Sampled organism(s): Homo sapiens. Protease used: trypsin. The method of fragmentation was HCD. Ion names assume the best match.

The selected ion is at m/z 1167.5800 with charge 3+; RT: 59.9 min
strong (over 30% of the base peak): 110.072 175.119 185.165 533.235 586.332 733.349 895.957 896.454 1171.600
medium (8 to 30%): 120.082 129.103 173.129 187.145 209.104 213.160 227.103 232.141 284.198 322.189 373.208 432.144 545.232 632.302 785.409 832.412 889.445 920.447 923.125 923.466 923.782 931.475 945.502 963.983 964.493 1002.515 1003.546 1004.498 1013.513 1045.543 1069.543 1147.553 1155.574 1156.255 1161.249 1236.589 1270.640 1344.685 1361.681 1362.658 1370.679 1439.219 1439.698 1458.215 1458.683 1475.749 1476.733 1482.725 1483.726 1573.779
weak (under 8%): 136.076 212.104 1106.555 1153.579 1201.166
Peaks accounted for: 110.072 Imm-H, 120.082 Imm-F, 175.119 y1, 586.332 y5, 889.445 y8, 963.983 y17^2, 1002.515 y9, 1004.498 b19-17^2, 1013.513 y18^2, 1069.543 b20^2, 1147.553 b22-18^2, 1161.249 parent-18^3, 1270.640 y23^2, 1361.681 y25-18^2, 1362.658 y12, 1370.679 y25^2, 1439.219 y26^2, 1475.749 y13, 1482.725 y27^2, 1573.779 b15
Shortlist: {"SSTFLSHSISNQANVHQSVISSWLSTDPAKDR at M+1": 0.90}
Mods: none; Elemental formula: C150H235N45O52; Bond coverage: 12 of 31; Protein: Nucleoporin Nup43 (NUP43, Q8NFH3); Residues: 308-339; Observed mass: 3499.718 Da (M+1 peak); Residues the ladder does not order: S1-L5, S8-I9, S10-N14, H16-V19, S21-W23, S25-D27, P28-D31